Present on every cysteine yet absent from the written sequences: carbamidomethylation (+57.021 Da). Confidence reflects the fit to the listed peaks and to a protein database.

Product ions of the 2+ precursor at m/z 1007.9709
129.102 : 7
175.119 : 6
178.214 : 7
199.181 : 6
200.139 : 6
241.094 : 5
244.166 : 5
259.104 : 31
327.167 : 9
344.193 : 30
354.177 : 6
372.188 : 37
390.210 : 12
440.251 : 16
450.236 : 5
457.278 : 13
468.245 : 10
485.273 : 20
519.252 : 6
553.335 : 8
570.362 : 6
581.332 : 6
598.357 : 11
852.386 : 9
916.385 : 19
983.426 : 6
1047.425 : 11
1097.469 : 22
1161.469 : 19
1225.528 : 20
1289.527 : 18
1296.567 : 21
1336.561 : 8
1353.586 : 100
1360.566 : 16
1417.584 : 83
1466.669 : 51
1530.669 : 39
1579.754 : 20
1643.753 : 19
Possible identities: {"GSNILLGAQNMSYM(+15.99)ESGAR": 0.98}
Chemical formula: C82H135N25O30S2
Mass error: +1.2 ppm
Cleavages seen: 12 of 18
Neutral mass: 2013.927 Da
Assigned peaks:
175.119,y1
390.210,y4
519.252,y5
916.385,y8
1047.425,y9
1161.469,y10
1289.527,y11
1360.566,y12
1417.584,y13
1530.669,y14
1643.753,y15
259.104,b3
372.188,b4
485.273,b5
598.357,b6
852.386,y8-CH4SO
983.426,y9-CH4SO
1097.469,y10-CH4SO
1225.528,y11-CH4SO
1296.567,y12-CH4SO
1353.586,y13-CH4SO
1466.669,y14-CH4SO
1579.754,y15-CH4SO
241.094,b3-H2O
354.177,b4-H2O
468.245,b5-NH3
581.332,b6-NH3
344.193,a4
457.278,a5
570.362,a6

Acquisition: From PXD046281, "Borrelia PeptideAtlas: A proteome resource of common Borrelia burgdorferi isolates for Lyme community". Source organism: Borreliella burgdorferi. Sample conditions: run type: fraction series; strain: B31-5A4; extract: total proteome, high pH reversed-phase fractionation; fraction: fraction 4.